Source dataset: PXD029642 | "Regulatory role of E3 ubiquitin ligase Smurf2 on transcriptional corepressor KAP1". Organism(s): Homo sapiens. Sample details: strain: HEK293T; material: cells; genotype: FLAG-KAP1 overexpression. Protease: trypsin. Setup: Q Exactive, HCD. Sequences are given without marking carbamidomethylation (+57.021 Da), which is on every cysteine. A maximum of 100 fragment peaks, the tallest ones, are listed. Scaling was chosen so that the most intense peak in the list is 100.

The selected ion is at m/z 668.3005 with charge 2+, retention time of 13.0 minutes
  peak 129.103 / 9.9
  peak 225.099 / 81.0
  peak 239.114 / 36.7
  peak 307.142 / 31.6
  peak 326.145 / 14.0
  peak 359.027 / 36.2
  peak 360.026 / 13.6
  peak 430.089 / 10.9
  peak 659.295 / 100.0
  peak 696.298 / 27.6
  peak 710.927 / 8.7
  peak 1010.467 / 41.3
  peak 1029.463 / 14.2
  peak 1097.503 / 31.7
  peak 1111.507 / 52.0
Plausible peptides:
1. SHTGEKPYECK [80%]
2. something else [20%]
Fragment annotation: 129.103 is y1-H2O, 225.099 is b2, 239.114 is HT internal, 307.142 is y2, 326.145 is b3, 659.295 is p-H2O(2+), 696.298 is y5, 1010.467 is y8, 1029.463 is b9, 1111.507 is y9